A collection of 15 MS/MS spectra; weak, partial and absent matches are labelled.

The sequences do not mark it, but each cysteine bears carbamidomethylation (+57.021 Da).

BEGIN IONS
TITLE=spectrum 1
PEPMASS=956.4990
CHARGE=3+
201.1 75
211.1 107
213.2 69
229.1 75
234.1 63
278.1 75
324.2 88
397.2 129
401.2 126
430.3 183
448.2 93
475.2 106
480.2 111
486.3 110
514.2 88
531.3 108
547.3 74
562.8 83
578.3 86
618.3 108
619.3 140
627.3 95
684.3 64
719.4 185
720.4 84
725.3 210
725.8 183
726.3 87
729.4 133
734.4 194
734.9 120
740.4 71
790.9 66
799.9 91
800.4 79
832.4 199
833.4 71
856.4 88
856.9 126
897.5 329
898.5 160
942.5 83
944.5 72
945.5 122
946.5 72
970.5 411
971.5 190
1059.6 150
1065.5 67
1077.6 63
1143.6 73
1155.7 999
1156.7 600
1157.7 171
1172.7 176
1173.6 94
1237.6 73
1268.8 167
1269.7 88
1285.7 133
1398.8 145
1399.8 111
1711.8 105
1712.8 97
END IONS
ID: no reliable match

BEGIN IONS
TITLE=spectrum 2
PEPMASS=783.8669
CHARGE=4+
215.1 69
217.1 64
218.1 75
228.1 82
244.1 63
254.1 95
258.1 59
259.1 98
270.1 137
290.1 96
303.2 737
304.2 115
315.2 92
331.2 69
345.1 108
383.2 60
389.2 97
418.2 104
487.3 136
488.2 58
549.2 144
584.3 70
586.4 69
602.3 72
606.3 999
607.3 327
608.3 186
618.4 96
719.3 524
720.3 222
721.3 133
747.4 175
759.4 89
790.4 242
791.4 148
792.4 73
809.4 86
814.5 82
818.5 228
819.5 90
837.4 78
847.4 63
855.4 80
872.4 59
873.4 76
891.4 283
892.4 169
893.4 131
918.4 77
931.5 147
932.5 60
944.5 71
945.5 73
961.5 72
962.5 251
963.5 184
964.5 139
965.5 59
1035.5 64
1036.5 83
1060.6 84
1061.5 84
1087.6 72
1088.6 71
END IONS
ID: no confident match

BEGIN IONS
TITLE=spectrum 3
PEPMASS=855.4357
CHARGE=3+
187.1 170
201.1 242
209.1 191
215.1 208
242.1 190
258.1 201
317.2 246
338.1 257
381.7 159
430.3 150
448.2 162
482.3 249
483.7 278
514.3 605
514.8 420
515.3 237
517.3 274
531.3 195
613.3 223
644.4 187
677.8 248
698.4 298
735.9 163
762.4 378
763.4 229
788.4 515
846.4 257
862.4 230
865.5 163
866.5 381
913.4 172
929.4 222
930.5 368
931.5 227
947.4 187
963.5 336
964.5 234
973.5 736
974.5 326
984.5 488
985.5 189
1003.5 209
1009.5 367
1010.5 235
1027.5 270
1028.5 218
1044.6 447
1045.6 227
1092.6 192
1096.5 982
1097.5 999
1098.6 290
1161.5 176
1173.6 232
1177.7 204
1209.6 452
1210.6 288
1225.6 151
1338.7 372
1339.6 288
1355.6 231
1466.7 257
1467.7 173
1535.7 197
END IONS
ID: not identified

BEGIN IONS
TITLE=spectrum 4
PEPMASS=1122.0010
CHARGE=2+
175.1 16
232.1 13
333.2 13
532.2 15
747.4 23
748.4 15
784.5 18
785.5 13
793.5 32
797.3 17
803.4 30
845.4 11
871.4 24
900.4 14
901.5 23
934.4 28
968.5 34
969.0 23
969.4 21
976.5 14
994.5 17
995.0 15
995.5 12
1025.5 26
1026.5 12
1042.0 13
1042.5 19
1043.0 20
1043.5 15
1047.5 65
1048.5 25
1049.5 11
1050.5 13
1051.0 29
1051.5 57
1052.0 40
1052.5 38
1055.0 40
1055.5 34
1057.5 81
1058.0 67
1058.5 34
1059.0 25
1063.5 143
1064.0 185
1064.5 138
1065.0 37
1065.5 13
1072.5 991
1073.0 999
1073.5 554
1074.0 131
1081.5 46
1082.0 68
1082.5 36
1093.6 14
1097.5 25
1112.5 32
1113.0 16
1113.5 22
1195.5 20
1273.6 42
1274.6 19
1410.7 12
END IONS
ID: AHHGEAGHHLPEPSS[+79.9663]RETGR selected as M+1
Estimated confidence: 0.55
Runners-up: AHHGEAGHHLPEPS[+79.9663]SRETGR selected as M+1 (0.35); AHHGEAGHHLPEPSSRET[+79.9663]GR selected as M+1 (0.05)
The peaks do not settle the modification site.
Peak assignments (first sequence):
| m/z | ion |
|---|---|
| 871.4 | y8-H3PO4 |
| 934.4 | b9 |
| 968.5 | y18-H3PO4++ |
| 1047.5 | b10 |
| 1048.5 | b10 13C |
| 1073.0 | precursor-H3PO4++ |
| 1081.5 | y9-NH3 |
| 1097.5 | y10-H3PO4 |
| 1112.5 | precursor-H2O++ |
| 1273.6 | b12 |
| 1274.6 | b12 13C |

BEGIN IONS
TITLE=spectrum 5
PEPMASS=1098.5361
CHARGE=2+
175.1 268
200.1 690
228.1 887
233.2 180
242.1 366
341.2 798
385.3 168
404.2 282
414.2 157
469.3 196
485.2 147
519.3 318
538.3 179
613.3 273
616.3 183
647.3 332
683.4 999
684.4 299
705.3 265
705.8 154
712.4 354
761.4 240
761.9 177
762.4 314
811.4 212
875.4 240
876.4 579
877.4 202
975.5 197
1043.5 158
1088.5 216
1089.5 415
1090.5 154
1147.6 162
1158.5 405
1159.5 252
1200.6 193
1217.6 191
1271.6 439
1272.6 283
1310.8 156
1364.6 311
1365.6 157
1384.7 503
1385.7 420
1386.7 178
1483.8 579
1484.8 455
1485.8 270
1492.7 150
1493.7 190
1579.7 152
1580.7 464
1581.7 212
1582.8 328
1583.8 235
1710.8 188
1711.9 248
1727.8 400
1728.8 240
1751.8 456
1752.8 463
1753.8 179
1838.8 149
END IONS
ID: no reliable match

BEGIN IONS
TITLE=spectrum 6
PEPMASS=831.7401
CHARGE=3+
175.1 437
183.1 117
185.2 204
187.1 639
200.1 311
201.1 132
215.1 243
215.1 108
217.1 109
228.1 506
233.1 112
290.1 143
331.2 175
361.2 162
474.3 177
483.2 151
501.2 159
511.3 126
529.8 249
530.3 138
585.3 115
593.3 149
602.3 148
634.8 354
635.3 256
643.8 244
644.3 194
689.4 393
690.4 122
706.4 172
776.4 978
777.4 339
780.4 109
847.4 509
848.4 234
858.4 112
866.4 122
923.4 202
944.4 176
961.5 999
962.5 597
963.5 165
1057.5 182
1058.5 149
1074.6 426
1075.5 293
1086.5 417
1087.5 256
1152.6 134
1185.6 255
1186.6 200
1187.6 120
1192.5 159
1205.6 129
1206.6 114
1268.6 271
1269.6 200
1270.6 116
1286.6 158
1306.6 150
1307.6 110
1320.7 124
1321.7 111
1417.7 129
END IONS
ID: no confident match

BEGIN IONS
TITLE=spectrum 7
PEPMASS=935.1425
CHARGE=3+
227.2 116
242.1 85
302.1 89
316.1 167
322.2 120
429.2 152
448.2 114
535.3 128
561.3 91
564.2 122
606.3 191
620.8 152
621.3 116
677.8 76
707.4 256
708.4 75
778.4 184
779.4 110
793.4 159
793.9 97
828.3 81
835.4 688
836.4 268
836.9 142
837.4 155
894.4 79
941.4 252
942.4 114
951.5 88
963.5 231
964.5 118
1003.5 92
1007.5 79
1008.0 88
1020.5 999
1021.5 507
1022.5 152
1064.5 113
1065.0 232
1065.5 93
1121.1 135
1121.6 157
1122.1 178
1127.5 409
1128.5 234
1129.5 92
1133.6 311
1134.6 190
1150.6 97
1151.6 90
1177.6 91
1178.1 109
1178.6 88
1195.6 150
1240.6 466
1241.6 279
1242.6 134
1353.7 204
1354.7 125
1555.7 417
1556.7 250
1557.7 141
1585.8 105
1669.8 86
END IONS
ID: unassigned

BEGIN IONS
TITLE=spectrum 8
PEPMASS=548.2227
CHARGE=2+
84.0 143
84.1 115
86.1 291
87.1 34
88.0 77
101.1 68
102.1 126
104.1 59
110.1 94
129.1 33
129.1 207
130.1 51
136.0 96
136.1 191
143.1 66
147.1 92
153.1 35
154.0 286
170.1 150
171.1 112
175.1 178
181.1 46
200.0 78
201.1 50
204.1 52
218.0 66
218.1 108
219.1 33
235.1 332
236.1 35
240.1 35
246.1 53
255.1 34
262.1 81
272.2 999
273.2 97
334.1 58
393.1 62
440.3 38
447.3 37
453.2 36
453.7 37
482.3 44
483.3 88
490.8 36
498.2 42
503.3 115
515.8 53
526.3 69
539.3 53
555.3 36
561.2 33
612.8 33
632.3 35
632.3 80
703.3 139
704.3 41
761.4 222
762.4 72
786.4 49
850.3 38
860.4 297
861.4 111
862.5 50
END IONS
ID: M[+15.9949]SVLS[+79.9663]FCR
Estimated confidence: 0.99
Peak assignments:
| m/z | ion |
|---|---|
| 86.1 | imm(L/I) |
| 175.1 | y1 |
| 235.1 | b2 |
| 334.1 | b3 |
| 447.3 | b4 |
| 482.3 | y3 |
| 632.3 | y4-NH3 |
| 761.4 | b6 |
| 850.3 | y7-H3PO4 |

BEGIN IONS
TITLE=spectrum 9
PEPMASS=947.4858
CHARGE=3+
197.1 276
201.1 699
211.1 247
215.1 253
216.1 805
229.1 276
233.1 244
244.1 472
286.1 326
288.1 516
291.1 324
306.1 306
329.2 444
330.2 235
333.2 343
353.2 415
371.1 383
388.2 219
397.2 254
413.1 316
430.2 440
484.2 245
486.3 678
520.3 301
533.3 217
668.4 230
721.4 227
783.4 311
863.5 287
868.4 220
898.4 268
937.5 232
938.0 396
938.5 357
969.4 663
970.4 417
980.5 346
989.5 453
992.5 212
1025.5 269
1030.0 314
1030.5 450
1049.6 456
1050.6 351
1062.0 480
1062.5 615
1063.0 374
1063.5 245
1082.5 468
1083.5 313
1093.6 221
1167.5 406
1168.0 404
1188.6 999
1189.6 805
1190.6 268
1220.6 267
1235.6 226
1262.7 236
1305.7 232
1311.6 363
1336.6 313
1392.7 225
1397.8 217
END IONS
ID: no reliable match

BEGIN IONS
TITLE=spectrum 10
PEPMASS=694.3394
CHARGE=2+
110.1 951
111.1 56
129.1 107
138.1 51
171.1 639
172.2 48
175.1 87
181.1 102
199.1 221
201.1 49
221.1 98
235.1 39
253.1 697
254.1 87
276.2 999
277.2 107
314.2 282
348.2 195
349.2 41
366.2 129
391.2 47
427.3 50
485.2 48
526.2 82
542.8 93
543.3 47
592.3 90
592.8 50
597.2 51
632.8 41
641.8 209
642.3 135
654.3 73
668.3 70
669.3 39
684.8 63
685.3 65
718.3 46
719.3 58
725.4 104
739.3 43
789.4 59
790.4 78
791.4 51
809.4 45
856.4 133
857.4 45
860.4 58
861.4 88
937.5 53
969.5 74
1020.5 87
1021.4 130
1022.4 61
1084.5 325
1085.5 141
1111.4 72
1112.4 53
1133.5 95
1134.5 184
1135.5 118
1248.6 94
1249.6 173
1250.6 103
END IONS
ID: no confident match

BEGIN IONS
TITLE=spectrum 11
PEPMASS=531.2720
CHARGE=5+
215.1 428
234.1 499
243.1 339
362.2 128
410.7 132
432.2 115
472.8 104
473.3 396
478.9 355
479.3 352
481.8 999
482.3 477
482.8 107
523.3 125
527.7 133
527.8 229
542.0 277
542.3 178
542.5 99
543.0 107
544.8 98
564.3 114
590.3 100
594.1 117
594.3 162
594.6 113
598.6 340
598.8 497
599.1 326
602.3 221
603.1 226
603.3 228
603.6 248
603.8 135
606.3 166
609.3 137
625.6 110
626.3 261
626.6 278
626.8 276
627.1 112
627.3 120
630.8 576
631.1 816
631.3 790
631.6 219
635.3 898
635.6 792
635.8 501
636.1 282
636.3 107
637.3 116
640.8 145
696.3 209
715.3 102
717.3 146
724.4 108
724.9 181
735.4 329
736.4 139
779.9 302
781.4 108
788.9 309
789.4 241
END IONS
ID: unassigned

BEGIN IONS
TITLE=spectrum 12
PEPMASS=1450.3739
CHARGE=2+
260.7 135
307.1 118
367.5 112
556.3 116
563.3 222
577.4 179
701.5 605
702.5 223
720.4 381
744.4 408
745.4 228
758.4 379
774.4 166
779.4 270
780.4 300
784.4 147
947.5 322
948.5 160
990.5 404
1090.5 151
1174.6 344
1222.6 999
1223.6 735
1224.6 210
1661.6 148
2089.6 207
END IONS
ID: unassigned

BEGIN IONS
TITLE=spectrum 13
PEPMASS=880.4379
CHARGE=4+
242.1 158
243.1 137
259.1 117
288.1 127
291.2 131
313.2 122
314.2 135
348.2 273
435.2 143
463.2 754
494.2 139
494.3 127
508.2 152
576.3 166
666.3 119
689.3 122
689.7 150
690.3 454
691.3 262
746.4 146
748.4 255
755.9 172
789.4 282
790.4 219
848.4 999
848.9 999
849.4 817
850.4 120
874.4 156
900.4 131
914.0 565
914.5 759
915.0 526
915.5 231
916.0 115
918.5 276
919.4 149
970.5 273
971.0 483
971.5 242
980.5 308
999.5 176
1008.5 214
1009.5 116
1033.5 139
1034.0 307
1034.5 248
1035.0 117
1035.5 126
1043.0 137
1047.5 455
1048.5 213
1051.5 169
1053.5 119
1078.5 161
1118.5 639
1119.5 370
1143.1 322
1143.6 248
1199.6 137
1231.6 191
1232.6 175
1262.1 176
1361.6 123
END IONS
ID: none found

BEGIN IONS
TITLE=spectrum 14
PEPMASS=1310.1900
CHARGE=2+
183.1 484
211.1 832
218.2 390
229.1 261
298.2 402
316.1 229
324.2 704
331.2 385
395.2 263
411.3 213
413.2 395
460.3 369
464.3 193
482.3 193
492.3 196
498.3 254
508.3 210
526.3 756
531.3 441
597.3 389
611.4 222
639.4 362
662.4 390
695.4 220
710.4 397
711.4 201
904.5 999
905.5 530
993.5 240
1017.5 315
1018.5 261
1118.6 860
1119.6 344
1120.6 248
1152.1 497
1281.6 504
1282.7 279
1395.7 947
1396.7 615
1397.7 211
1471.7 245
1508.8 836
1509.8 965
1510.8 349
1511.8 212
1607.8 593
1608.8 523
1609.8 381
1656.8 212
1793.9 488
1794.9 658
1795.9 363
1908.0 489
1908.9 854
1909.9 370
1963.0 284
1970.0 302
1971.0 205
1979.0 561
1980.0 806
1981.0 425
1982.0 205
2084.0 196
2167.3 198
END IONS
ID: unidentified

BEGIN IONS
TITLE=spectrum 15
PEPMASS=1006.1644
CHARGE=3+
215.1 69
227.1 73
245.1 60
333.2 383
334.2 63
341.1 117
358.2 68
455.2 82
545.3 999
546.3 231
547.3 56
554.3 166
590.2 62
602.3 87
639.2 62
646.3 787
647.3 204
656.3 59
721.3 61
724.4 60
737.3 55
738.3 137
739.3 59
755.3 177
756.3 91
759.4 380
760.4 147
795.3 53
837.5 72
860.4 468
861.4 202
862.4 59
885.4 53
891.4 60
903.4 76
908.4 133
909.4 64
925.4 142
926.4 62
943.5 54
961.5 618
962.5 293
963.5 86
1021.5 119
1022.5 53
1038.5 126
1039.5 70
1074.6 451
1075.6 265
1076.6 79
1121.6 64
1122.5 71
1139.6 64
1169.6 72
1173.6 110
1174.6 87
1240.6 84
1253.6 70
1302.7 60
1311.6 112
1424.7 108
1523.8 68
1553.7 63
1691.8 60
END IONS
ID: unknown

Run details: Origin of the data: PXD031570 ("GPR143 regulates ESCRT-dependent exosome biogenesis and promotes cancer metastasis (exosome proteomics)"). The material is from Homo sapiens. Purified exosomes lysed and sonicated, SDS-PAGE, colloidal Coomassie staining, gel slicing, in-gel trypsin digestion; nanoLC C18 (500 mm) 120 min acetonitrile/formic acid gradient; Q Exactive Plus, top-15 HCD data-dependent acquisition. The fragment scans are low resolution (about ±0.5 m/z).